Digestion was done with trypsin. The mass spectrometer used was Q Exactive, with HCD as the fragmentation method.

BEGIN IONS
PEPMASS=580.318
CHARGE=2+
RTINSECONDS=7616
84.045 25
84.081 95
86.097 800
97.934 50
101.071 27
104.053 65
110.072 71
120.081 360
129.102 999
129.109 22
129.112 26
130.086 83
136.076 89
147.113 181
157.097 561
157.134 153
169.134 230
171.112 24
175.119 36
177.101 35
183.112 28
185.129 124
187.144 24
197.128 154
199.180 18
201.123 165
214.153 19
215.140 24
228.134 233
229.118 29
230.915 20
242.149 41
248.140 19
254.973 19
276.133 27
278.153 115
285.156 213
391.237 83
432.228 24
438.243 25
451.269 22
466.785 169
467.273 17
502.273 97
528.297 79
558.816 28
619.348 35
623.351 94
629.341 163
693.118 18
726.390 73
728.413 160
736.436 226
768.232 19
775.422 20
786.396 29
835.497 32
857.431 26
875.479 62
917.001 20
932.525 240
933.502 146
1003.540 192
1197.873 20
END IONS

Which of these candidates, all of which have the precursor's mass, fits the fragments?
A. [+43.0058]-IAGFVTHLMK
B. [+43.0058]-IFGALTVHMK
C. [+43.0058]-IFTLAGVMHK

Chosen: A ([+43.0058]-IAGFVTHLMK).

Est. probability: 90%
Peak identities: 84.081: K-NH3 immonium; 86.097: L/I immonium; 104.053: M immonium; 110.072: H immonium; 120.081: F immonium; 129.102: a1; 130.086: y1-NH3; 147.113: y1; 157.097: b1; 183.112: internal VT-H2O; 201.123: internal VT; 228.134: b2; 276.133: internal AGF; 278.153: y2; 285.156: b3; 391.237: y3; 432.228: b4; 438.243: y7(2+); 451.269: internal VTHL; 502.273: y9(2+); 528.297: y4; 629.341: y5; 728.413: y6; 875.479: y7; 1003.540: y9